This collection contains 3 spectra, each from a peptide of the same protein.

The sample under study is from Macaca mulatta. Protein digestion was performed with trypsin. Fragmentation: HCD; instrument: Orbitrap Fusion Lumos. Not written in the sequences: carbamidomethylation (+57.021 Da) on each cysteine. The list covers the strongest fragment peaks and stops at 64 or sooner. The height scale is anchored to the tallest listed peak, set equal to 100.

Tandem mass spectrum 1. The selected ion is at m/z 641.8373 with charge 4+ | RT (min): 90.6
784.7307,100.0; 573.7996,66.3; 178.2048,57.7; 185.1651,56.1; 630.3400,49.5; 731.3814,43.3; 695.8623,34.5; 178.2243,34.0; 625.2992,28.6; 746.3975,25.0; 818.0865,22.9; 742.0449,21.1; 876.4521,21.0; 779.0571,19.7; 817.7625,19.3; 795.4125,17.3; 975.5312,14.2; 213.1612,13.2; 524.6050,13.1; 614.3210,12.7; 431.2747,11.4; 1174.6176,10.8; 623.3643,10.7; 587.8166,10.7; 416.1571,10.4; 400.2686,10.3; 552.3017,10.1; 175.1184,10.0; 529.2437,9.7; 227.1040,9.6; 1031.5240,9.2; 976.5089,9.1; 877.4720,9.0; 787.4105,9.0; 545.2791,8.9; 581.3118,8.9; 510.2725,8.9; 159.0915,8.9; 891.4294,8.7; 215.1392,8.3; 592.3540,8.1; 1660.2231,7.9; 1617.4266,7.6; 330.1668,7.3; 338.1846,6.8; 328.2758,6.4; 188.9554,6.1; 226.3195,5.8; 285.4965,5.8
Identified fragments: {"784.7307": "y20³⁺", "573.7996": "y10²⁺", "185.1651": "a2", "630.3400": "y11²⁺", "731.3814": "y13²⁺", "695.8623": "y12²⁺", "742.0449": "y19³⁺", "876.4521": "b7", "817.7625": "y21³⁺", "795.4125": "y14²⁺", "975.5312": "b8", "213.1612": "b2", "1174.6176": "b10", "587.8166": "b10²⁺", "552.3017": "b9²⁺", "175.1184": "y1", "545.2791": "y9²⁺"}
Possible sequences: {"LVQYRSEVQAMLGQSTEELRAR": "99%"}

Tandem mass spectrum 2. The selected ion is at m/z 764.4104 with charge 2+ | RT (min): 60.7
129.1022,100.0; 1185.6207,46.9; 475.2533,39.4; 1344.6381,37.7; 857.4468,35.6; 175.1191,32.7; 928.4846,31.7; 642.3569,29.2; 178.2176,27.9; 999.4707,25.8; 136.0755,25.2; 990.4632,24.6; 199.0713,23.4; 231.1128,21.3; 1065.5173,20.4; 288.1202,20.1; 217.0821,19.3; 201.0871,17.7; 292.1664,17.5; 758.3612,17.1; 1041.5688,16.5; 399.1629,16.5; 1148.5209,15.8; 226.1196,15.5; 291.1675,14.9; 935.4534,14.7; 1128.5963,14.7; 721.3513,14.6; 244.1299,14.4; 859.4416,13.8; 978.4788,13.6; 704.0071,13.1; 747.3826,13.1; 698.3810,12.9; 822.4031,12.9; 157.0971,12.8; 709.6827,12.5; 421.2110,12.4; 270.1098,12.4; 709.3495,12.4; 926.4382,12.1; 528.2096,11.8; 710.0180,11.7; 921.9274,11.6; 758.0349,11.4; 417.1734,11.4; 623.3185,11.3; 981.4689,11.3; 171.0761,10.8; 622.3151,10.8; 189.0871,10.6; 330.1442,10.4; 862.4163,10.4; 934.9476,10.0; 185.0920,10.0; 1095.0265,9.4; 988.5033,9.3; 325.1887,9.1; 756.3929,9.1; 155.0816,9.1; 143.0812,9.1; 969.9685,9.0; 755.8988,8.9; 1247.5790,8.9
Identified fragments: {"1185.6207": "y11", "857.4468": "y7", "175.1191": "y1", "928.4846": "y8", "642.3569": "y5", "1041.5688": "y9", "226.1196": "b3-H2O", "1128.5963": "y10", "244.1299": "b3", "325.1887": "b4-H2O", "143.0812": "b2", "755.8988": "parent-NH3²⁺"}
Possible sequences: {"AATVGSLASQPLQER": "99%"}

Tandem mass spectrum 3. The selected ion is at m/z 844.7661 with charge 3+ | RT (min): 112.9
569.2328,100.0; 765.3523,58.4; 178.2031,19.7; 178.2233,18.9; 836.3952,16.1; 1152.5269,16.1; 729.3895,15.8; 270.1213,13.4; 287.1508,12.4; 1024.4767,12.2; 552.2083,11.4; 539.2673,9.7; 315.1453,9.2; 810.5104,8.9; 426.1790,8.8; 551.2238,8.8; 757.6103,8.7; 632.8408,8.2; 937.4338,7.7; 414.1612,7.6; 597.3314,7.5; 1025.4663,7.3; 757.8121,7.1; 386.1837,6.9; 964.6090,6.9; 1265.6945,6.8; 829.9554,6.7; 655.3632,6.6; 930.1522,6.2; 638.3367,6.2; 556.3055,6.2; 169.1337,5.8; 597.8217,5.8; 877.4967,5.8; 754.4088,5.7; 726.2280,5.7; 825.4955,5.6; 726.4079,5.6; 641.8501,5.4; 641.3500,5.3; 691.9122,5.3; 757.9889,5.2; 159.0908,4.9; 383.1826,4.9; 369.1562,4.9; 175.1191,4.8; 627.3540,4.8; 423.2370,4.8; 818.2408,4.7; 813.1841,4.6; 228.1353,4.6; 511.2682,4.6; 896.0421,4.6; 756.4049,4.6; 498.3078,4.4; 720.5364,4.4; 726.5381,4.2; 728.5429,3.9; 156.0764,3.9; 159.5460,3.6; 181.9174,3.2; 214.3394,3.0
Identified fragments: {"569.2328": "y5", "765.3523": "y7", "836.3952": "y8", "1152.5269": "y12", "270.1213": "y2", "287.1508": "a2", "1024.4767": "y10", "552.2083": "y5-NH3", "539.2673": "b5-NH3", "315.1453": "b2", "426.1790": "b4-NH3", "551.2238": "y5-H2O", "632.8408": "b12-NH3²⁺", "937.4338": "y9", "414.1612": "internal-PSDN", "386.1837": "b3", "655.3632": "b6", "638.3367": "b6-NH3", "641.8501": "b12²⁺ M+1", "641.3500": "b12²⁺", "159.0908": "immonium W", "383.1826": "y7²⁺", "369.1562": "b3-NH3", "228.1353": "internal-VQ", "156.0764": "y1"}
Possible sequences: {"QWAGLVEKVQAAVGASTAPVPSDNH": "99%"}

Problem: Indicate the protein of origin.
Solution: Apolipoprotein E (APOE, Q28502).

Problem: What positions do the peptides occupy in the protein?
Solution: LVQYRSEVQAMLGQSTEELRAR (133-154), AATVGSLASQPLQER (191-205), QWAGLVEKVQAAVGASTAPVPSDNH (271-295).

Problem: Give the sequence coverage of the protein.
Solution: 62 of 295 amino acid residues (21%).